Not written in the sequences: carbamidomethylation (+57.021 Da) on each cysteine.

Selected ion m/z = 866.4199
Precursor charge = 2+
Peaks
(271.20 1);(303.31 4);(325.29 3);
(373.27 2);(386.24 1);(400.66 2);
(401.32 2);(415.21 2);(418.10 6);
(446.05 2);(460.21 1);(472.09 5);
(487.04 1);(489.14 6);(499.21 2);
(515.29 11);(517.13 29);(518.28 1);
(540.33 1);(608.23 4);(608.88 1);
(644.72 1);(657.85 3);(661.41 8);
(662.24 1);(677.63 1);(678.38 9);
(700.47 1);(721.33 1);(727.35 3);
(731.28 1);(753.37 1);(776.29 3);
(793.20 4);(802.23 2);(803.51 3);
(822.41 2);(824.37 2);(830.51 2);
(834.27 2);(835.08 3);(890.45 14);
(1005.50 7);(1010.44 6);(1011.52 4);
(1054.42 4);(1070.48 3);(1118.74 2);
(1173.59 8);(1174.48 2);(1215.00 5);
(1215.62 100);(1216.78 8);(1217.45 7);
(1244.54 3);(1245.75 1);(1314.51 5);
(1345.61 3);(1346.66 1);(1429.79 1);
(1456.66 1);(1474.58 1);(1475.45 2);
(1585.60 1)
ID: AGAAFVPIDPDYPDQR (firm)
PTMs: none
Theoretical neutral mass: 1730.8264 Da
Mass error: -0.7 ppm
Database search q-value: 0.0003
Measured neutral mass: 1730.825 Da
Order taken from the database: A1-G2, A3-F5, P7-I8, P13-R16
Explained peaks: 489.14 is a6+ | 499.21 is b6-H2O+ | 515.29 is y4+ | 517.13 is b6+ | 518.28 is b6+ isotope | 608.23 is y10++ | 657.85 is y11++ | 678.38 is y5+ | 727.35 is b8+ | 776.29 is y6-NH3+ | 793.20 is y6+ | 802.23 is y14++ | 824.37 is b9-H2O+ | 890.45 is y7+ | 1054.42 is b11+ | 1215.62 is y10+ | 1216.78 is y10+ isotope | 1217.45 is b12+

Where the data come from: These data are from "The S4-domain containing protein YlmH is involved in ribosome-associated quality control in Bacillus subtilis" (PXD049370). The material is from Bacillus subtilis subsp. subtilis str. 168. Recorded for this sample: strain: 168; material: cells; medium: LB; extract: anti-FLAG affinity pull-down, in-gel tryptic digest. Protein digestion was performed with trypsin. Source instrument: Q Exactive Plus. The fragment scans are low resolution (about ±0.5 m/z).